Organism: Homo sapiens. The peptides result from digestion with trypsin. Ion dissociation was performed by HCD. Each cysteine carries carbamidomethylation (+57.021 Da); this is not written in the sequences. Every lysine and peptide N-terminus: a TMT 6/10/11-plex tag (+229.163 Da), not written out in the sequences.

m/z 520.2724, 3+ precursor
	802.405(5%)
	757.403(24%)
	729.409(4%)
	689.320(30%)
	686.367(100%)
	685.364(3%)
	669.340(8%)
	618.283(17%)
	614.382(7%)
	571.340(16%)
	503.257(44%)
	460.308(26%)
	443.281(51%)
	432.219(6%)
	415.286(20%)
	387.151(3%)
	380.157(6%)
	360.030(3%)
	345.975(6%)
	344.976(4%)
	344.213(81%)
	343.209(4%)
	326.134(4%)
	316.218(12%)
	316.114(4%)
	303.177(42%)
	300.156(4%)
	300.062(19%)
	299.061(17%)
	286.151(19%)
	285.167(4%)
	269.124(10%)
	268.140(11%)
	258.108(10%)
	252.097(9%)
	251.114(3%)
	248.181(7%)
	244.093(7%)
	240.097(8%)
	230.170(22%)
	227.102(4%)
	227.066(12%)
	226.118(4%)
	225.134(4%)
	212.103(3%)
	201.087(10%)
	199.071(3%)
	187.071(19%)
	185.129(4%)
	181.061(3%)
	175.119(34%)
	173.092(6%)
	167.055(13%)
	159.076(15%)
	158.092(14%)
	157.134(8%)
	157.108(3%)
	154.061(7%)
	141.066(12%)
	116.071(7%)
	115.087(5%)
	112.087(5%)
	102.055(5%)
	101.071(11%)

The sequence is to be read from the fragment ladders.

From precursor m/z 520.2724 and charge 3+, the neutral mass comes to 1557.795 Da.

Stepping through the y ions from the C-terminus, beginning from water plus a proton (19.018):
y1 175.119: +156.101 = R
y2 303.177: +128.058 = Q
y3 432.219: +129.042 = E
y4 503.257: +71.038 = A
y5 618.283: +115.026 = D
y6 689.320: +71.037 = A
y7 802.405: +113.085 = L/I
Between the last y ion and the whole peptide (MH+): 756.40 = unidentified residues

In the b series, reading runs from the N-terminus and begins at a proton (1.007):
b1 344.213: +343.206 = N with the terminal +229.16
b2 443.281: +99.068 = V
b3 571.340: +128.059 = Q
b4 686.367: +115.027 = D
b5 757.403: +71.036 = A

The matched peptide reads NVQDAIADAEQR and has a calculated mass of 1557.795 Da. The masses do not tell L from I, so that choice is not read from the ladders.

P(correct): 99%
Fragment matches:
101.071	Imm-Q
102.055	Imm-E
112.087	Imm-R-NH3
157.108	y1-H2O+
157.134	internal AI-CO
158.092	y1-NH3+
159.076	internal DA-CO
173.092	internal AE-CO
175.119	y1+
185.129	internal AI
187.071	internal DA
201.087	internal AE
230.170	cleaved tag
240.097	internal EQ-H2O
244.093	internal QD
258.108	internal EQ
285.167	y2-H2O+
286.151	y2-NH3+
300.156	internal DAI
303.177	y2+
316.114	internal DAE
316.218	a1+
344.213	b1+
387.151	internal ADAE
415.286	a2+
432.219	y3+
443.281	b2+
503.257	y4+
571.340	b3+
618.283	y5+
669.340	b4-NH3+
686.367	b4+
689.320	y6+
729.409	a5+
757.403	b5+
802.405	y7+